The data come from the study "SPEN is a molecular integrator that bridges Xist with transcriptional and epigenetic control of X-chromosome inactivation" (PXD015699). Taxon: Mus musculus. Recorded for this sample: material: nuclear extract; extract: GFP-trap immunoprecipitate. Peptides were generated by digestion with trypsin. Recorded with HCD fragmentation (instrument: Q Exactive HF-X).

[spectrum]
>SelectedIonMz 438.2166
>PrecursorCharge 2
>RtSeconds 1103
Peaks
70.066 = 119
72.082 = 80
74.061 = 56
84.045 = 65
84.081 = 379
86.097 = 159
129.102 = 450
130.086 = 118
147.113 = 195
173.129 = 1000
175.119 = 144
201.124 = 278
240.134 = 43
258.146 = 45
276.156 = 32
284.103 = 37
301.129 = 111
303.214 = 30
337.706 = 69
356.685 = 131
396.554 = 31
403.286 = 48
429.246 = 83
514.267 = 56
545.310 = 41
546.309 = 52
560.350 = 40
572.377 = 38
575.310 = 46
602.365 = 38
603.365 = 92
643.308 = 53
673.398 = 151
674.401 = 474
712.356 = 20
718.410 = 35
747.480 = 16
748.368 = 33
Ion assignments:
| m/z | ion |
|---|---|
| 129.102 | y1-H2O |
| 84.081 | imm(K-NH3) |
| 147.113 | y1 |
| 86.097 | imm(L/I) |
| 356.685 | y6(2+) |
| 130.086 | y1-NH3 |
| 301.129 | b2 |
| 84.045 | imm(E-H2O) |
| 575.310 | y5 |
| 258.146 | y2-H2O |
| 276.156 | y2 |
| 712.356 | y6 |
Candidate: YHEGIEK - 95%
Calculated monoisotopic mass: 874.4185 Da
Mass error: +0.2 ppm
Explained intensity: 36%
Bond coverage: 4 of 6
Organism: Mus musculus